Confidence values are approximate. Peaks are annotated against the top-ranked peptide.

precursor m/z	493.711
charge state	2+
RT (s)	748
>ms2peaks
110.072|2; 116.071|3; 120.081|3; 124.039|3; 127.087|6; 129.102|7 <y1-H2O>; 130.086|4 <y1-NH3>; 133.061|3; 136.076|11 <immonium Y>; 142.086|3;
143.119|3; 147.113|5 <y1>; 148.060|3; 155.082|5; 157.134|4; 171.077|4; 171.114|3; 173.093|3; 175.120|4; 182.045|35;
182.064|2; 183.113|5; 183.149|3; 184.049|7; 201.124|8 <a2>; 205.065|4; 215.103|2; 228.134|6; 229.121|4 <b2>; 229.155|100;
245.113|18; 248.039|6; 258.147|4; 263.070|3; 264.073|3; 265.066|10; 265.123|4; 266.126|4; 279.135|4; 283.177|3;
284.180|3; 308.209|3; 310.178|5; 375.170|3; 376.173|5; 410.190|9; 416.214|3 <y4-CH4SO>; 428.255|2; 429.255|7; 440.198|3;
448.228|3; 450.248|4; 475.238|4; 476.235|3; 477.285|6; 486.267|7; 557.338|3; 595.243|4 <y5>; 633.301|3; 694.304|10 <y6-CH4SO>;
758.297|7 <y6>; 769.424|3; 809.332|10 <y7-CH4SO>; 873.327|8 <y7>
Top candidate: IDYDDM(+15.99)AK (probable, 90%)
Elemental formula: C41H63N9O17S | Monoisotopic mass: 985.4063 Da | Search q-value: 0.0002 | Order taken from the database: D4-A7

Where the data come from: Proteolysis: trypsin. Which instrument and fragmentation? Orbitrap Exploris 240 and HCD.